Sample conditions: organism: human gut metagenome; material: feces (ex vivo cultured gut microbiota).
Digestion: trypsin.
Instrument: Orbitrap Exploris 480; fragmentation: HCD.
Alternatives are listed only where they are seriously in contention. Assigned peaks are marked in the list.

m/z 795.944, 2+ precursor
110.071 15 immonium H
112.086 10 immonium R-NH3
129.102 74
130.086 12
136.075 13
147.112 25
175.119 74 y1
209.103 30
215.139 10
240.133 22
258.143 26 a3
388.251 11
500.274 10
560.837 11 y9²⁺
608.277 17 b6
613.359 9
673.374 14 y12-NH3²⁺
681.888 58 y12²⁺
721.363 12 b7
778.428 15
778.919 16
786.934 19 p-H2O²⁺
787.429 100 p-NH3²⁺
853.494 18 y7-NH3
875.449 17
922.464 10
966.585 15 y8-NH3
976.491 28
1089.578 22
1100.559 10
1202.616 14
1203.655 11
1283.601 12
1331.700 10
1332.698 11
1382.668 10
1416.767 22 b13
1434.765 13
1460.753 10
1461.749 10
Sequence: VEGGQHLNVNVLRR 90%
PTMs: none
Chemical formula: C67H115N25O20
Monoisotopic mass: 1589.8750 Da
Bond coverage: 5 of 13
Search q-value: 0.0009
Likely interfering peptide: KEELLTTQEELQK (2+, m/z 794.93): 147.112 y1, 500.274 b4, 875.449 y7, 976.491 y8, 1089.578 y9, 1331.700 y11, 1460.753 y12